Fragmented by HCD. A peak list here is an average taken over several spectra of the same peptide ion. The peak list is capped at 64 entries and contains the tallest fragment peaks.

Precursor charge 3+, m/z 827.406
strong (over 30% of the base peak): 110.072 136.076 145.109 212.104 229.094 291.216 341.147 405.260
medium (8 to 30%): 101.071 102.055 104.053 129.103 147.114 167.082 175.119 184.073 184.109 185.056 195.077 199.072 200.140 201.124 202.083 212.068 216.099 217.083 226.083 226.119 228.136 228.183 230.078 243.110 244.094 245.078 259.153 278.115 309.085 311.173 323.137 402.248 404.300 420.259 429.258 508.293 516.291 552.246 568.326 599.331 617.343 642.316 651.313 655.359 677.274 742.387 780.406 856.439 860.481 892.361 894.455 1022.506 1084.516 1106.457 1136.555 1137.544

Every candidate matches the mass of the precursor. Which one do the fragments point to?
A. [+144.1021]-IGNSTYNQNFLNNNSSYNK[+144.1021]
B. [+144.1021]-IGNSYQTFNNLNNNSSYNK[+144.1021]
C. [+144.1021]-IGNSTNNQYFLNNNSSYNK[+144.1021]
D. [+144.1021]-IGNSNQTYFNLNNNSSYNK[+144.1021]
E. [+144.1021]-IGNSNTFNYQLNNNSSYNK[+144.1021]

A.

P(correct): 99%
Ions assigned:
ion	m/z
imm(Q)	101.07
imm(Y)	136.08
whole tag	145.11
y1	291.22
y2	405.26
b3	429.26
b4	516.29
y3	568.33
b5-H2O	599.33
b5	617.34
y4	655.36
y5	742.39
b6	780.41
y6	856.44
b7	894.46
b8	1022.51
y8	1084.52
b9	1136.56
b9 iso1	1137.54